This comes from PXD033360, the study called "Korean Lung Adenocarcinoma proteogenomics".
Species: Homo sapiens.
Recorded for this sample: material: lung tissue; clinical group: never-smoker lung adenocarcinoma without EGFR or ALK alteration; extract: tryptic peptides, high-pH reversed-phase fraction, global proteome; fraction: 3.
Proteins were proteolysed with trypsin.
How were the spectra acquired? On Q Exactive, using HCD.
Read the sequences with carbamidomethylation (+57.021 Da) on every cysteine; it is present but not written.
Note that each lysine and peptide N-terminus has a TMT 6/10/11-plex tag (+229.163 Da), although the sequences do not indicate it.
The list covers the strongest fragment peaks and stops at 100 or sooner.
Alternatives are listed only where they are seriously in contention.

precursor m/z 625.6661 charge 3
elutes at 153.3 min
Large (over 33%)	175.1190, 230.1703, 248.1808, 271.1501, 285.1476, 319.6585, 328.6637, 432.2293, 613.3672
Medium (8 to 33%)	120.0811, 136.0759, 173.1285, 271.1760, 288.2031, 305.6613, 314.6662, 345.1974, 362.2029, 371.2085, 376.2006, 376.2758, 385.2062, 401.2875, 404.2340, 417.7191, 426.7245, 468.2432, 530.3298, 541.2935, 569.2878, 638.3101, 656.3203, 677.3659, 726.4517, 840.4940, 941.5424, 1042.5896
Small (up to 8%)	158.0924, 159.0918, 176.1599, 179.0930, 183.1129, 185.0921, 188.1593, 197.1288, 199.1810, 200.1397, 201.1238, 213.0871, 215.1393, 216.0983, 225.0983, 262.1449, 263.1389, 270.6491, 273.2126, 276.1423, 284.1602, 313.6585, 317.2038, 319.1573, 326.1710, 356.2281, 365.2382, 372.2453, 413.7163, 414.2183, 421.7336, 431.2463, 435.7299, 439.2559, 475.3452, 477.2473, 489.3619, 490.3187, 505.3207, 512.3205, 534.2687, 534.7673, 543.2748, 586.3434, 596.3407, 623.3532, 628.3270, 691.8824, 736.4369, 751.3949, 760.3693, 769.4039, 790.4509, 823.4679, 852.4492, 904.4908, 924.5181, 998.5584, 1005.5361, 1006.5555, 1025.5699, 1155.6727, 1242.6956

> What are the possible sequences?
DSHSLTTNIM[Oxidation]EILR [99%]

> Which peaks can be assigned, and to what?
328.6637	b4++
285.1476	b3++
319.6585	b4-H2O++
432.2293	b2
230.1703	whole tag
613.3672	y5-CH4SO
175.1190	y1
1042.5896	y9-CH4SO
569.2878	b3
345.1974	b1
941.5424	y8-CH4SO
656.3203	b4
840.4940	y7-CH4SO
426.7245	b6-H2O++
726.4517	y6-CH4SO
541.2935	a3
638.3101	b4-H2O
376.2006	b5-H2O++
530.3298	y4
677.3659	y5
401.2875	y3
173.1285	int. SL-CO
404.2340	a2
271.1760	y2-NH3
288.2031	y2
385.2062	b5++
225.0983	int. SH
158.0924	y1-NH3
628.3270	a4
435.7299	b6++
1005.5361	y8
769.4039	b5
216.0983	int. TN
751.3949	b5-H2O
1155.6727	y10-CH4SO
790.4509	y6
201.1238	int. SL
477.2473	b7-H2O++
534.7673	b8-NH3++
414.2183	b2-H2O
543.2748	b8++
534.2687	b8-H2O++
197.1288	int. LT-H2O
215.1393	int. LT
904.4908	y7
512.3205	y4-H2O
317.2038	a1
183.1129	int. SL-H2O
276.1423	b3-H2O++
852.4492	b6-H2O

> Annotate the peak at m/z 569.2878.
Ion: b3. m/z: 569.2878. Corresponds to the first 3 residues (DSH), charge 1+.

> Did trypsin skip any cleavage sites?
No missed sites.

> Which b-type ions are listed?
b1, b2, b3, b4, b5, b6 and b8.